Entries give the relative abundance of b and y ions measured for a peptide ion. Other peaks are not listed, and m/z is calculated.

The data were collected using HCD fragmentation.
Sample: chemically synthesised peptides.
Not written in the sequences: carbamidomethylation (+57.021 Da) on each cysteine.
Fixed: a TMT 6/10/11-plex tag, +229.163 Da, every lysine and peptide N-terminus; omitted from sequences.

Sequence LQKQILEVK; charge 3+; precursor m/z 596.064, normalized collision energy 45
343.254 67 b1
376.276 98 y1
414.789 42 b3++
471.313 53 b2
475.344 68 y2
478.818 100 b4++
535.360 43 b5++
591.902 33 b6++
604.387 55 y3
656.424 38 b7++
658.439 8 y7++
717.471 65 y4
722.469 7 y8++
828.571 13 b3
830.555 25 y5
956.629 23 b4
958.613 16 y6
1069.713 9 b5
1182.797 4 b6
1311.840 6 b7

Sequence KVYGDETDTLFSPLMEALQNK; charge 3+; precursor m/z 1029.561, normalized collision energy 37
294.218 3 b1++
343.752 2 b2++
376.276 19 y1
425.284 4 b3++
453.794 2 b4++
490.319 33 y2
511.308 37 b5++
575.829 12 b6++
587.428 11 b1
618.377 30 y3
626.353 8 b7++
636.863 2 y9++
683.866 100 b8++
686.497 5 b2
731.461 27 y4
734.390 86 b9++
790.932 37 b10++
802.498 27 y5
849.560 4 b3
864.466 16 b11++
907.982 9 b12++
931.541 20 y6
956.509 1 b13++
1013.051 2 b14++
1021.608 9 b5
1062.582 13 y7
1150.651 3 b6
1175.666 4 y8
1272.718 18 y9
1359.750 6 y10
1366.725 5 b8
1467.773 4 b9
1506.819 2 y11
1580.857 2 b10

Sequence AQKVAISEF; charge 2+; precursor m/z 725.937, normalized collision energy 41
166.086 7 y1
301.207 22 b1
443.300 67 b4++
478.818 100 b5++
535.360 22 b6++
578.876 17 b7++
643.398 7 b8++
786.524 12 b3
885.592 14 b4
956.629 11 b5
1022.608 3 y7
1069.713 2 b6
1150.667 3 y8

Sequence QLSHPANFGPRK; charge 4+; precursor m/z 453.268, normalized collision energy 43
120.081 10 immonium F
315.218 2 y3++
343.729 4 y4++
348.206 5 b4++
358.229 77 b1
372.556 2 y8+++
376.276 37 y1
417.263 6 y5++
432.250 2 b6++
471.313 50 b2
474.285 17 y6++
489.272 4 b7++
509.803 45 y7++
558.345 100 b3
626.859 1 y9++
686.451 1 y4
695.404 4 b4
792.457 1 b5
863.494 3 b6
947.562 1 y6

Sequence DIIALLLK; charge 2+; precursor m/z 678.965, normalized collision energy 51
345.197 100 b1
376.276 14 y1
458.281 42 b2
489.360 8 y2
571.365 33 b3
602.444 4 y3
642.402 30 b4
715.528 1 y4
755.486 7 b5
786.565 1 y5

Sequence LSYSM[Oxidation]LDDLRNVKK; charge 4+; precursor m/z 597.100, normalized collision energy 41
343.254 11 b1
367.270 5 y2++
368.254 2 y5+++
376.276 10 y1
405.948 100 y6+++
416.805 5 y3++
430.286 11 b2
444.291 21 y7+++
473.826 13 y4++
482.633 1 y8+++
520.328 3 y9+++
593.350 9 b3
608.419 6 y6++
665.932 2 y7++
680.382 7 b4
779.988 1 y9++
1005.558 3 b13++

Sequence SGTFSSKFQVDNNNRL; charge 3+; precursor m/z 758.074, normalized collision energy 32
577.335 17 b7++
630.332 67 y5
650.869 17 b8++
714.898 33 b9++
764.432 33 b10++
821.946 100 b11++

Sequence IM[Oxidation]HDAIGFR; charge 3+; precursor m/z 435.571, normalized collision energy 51
175.119 42 y1
314.178 1 b3++
322.187 4 y2
343.254 100 b1
371.691 1 b4++
379.209 18 y3
490.290 12 b2
492.293 9 y4
563.330 13 y5
678.357 7 y6

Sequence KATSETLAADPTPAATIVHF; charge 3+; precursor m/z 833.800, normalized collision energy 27
303.145 24 y2
402.214 8 y3
428.240 4 y8++
488.297 4 b5++
538.821 12 b6++
595.363 24 b7++
630.882 36 b8++
666.400 24 b9++
723.914 100 b10++
822.964 32 b12++
855.472 12 y8
907.009 4 b14++
942.528 4 b15++
993.051 4 b16++
1053.573 24 y10
1099.128 4 b18++
1168.600 4 y11
1239.637 4 y12
1446.820 4 b10

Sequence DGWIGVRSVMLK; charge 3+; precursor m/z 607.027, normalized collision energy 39
345.197 51 b1
376.276 95 y1
402.219 28 b2
489.360 64 y2
507.290 21 b7++
550.806 8 b8++
559.849 10 y8++
588.298 100 b3
600.340 8 b9++
616.392 8 y9++
620.400 64 y3
665.861 15 b10++
701.382 51 b4
709.431 8 y10++
719.469 21 y4
722.403 5 b11++
737.942 54 y11++
758.403 79 b5
806.501 44 y5
857.472 28 b6
1013.573 5 b7

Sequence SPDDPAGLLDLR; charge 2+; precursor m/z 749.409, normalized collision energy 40
175.119 22 y1
288.203 100 y2
317.202 29 b1
403.230 2 y3
529.282 16 b3
629.398 1 y5
644.309 47 b4
686.420 3 y6
757.457 1 y7
812.399 2 b6
854.509 61 y8
869.420 9 b7
969.536 4 y9
982.504 2 b8
1181.616 3 y11
1210.615 3 b10

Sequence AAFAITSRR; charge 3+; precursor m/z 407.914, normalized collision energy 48
175.119 59 y1
209.630 2 y3++
260.154 1 y4++
301.207 54 b1
316.696 1 y5++
352.214 1 y6++
372.244 100 b2
418.252 2 y3
425.748 1 y7++
519.313 46 b3
590.350 10 b4
703.421 1 y6

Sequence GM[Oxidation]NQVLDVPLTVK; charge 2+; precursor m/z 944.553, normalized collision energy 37
287.192 10 b1
376.276 62 y1
434.227 3 b2
475.344 26 y2
548.270 3 b3
576.392 32 y3
676.329 12 b4
689.476 5 y4
775.397 10 b5
786.529 100 y5
885.597 40 y6
888.481 4 b6
1000.624 16 y7
1003.508 27 b7
1102.576 12 b8
1113.708 19 y8
1212.776 5 y9
1312.713 1 b10
1340.835 2 y10
1454.878 2 y11